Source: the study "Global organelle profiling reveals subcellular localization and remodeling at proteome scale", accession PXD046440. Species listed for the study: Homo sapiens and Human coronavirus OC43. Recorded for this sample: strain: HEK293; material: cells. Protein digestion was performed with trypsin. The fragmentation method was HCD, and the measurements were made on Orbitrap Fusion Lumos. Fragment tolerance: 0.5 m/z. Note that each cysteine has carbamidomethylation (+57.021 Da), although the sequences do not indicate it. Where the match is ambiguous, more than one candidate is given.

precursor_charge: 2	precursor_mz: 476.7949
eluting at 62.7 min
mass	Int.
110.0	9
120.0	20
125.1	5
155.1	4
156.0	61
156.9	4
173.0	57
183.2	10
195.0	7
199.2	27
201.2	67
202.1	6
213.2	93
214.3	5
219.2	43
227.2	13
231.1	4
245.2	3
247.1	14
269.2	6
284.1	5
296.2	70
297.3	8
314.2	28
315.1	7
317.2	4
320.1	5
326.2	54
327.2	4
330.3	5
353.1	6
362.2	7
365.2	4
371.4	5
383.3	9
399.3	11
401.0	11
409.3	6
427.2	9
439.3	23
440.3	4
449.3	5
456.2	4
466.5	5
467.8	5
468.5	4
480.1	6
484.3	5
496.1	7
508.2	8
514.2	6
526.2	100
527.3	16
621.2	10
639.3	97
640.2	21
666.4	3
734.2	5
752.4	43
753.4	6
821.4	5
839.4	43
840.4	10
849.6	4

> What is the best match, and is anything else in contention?
LSILSLLGH
Match confidence: confident, 99%
Next best: nothing close

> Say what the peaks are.
imm(H) at 110.0 | y1 at 156.0 | a2 at 173.0 | b2-H2O at 183.2 | y2-H2O at 195.0 | b2 at 201.2 | y2 at 213.2 | b3-H2O at 296.2 | b3 at 314.2 | y3 at 326.2 | a4 at 399.3 | b4-H2O at 409.3 | b4 at 427.2 | y4 at 439.3 | y4 M+1 at 440.3 | precursor-H2O++ at 467.8 | y5-H2O at 508.2 | b5 at 514.2 | y5 at 526.2 | y5 M+1 at 527.3 | y6 at 639.3 | y6 M+1 at 640.2 | y7 at 752.4 | y7 M+1 at 753.4 | y8-H2O at 821.4 | y8 at 839.4 | y8 M+1 at 840.4